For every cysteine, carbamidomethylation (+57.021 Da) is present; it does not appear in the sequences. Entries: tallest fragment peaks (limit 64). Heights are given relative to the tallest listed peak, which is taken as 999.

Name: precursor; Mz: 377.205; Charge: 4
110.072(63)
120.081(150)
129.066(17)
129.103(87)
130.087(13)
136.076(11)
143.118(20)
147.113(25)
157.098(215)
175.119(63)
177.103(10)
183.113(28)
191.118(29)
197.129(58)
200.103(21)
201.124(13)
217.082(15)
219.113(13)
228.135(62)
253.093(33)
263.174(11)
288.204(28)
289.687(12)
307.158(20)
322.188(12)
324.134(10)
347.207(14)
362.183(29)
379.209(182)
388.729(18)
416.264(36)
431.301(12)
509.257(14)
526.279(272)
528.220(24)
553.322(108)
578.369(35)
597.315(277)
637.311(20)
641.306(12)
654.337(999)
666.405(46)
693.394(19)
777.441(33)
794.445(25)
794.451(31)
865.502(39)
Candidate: ADHFGLAQLHQLR (0.99)
Mods: none
Formula: C67H104N22O18
Calculated mass: 1504.7899 Da
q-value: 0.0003
Measured neutral mass: 1504.791 Da
Identified fragments:
110.072: imm H
120.081: imm F
175.119: y1
288.204: y2
324.134: b3
416.264: y3
528.220: b5
553.322: y4
641.306: b6
666.405: y5
777.441: y6-NH3
865.502: y7

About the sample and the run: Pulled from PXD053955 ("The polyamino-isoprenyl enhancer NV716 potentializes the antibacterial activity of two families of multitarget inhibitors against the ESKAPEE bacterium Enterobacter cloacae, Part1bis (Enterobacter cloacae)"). The sample originates from Enterobacter cloacae. Cells treated overnight with probe plus NV716 were bead-lysed, clicked to desthiobiotin-PEG3-azide and enriched on streptavidin. Proteins ran briefly into a NuPAGE gel and were trypsin digested. LC-MS/MS ran on a Q Exactive Plus with HCD, label-free quantification. Conditions of this sample: strain: ATCC 23355; material: cell lysate; extract: streptavidin enrichment of click-labelled proteins. Digestion: trypsin. Instrument: Q Exactive Plus. The software merged each recognised isotope cluster into one peak at charge 1.